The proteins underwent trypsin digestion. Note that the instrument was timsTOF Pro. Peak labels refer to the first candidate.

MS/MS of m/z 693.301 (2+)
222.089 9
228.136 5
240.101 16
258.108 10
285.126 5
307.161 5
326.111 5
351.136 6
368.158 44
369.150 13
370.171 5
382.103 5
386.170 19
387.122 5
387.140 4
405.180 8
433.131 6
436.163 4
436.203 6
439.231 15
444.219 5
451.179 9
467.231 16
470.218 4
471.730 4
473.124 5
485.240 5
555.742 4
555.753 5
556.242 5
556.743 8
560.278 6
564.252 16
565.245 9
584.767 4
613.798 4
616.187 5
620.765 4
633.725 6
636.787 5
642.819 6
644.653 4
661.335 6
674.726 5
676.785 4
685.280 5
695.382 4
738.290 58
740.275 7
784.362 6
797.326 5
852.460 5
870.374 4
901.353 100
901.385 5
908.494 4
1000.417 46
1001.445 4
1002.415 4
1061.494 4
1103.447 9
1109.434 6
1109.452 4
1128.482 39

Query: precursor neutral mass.
With 1.00728 as the proton mass, (m/z − 1.00728) × 2 = 1384.587 Da.

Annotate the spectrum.
y4 (564.252); y5 (738.290); y6 (901.353); y6++ (451.179); y7 (1000.417); y8 (1128.482); b2 (258.108); b3 (386.170); b4 (485.240); y8-H2O++ (555.742); y8-NH3++ (556.242); b2-H2O (240.101); b3-H2O (368.158); b4-H2O (467.231); QV internal (228.136); QVYC(pam) internal (565.245)

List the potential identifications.
- EQQVYC(pam)EEMR | 99%